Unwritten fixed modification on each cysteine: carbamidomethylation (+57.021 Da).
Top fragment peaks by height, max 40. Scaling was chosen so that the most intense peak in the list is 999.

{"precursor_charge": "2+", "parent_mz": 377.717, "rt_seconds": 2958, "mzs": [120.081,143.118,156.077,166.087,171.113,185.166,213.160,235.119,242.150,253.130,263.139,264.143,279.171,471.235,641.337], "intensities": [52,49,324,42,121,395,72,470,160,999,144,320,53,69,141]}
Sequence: IGIAFPH, very high, 99%
Modified residues: none | Share of listed intensity explained: 70% | Protein: DNA mismatch repair protein MutL (mutL, Q579M7) | Location: 175-181 | Peptide ends: one end was not made by the enzyme
Explained peaks:
120.081 → imm(F)
143.118 → a2
156.077 → y1
171.113 → b2
235.119 → y2-H2O
242.150 → int. GIA
253.130 → y2
471.235 → y4
641.337 → y6

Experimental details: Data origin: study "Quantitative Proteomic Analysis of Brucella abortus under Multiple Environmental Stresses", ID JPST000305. The specimen is from Brucella abortus. Recorded for this sample: strain: 104-M; material: cells. enzyme=trypsin. The mass spectrometer used for acquisition was Q Exactive.